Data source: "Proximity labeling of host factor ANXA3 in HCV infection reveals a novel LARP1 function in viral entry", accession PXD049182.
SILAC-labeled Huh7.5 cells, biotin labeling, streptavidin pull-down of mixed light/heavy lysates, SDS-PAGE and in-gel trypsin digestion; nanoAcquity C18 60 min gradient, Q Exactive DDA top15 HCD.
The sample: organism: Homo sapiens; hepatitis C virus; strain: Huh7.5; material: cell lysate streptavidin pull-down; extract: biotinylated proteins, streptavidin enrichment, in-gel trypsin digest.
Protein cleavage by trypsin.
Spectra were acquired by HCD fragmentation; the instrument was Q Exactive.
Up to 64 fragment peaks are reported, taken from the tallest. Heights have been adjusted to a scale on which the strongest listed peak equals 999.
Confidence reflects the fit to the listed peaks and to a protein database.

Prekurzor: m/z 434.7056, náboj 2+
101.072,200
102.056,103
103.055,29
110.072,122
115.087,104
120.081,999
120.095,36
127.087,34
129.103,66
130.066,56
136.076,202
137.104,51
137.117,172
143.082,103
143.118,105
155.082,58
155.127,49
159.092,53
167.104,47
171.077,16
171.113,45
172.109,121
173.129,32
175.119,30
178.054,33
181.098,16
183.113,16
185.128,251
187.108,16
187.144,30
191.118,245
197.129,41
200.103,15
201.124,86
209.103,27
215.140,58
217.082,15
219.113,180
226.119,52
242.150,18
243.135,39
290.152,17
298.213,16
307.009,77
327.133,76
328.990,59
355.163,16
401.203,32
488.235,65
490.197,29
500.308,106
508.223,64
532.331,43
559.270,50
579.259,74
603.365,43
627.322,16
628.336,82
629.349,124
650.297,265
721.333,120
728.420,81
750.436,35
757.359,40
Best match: FAAAYC(cam)R(+10)
Match confidence: 98%
Other contenders: nothing close
PTMs: carbamidomethylation on C6 and a heavy SILAC label on R7
Precursor mass error: +3.4 ppm
Matched intensity: 48%
Protein: Pyruvate dehydrogenase E1 component subunit alpha, somatic form, mitochondrial (PDHA1, P08559)
Order taken from the database: Y5-C6
Peak identities: 115.09 (int(AA-CO)) | 120.08 (imm F) | 136.08 (imm Y) | 143.08 (int(AA)) | 185.13 (y1) | 191.12 (a2) | 219.11 (b2) | 290.15 (b3) | 508.22 (y3) | 579.26 (y4) | 650.30 (y5) | 721.33 (y6)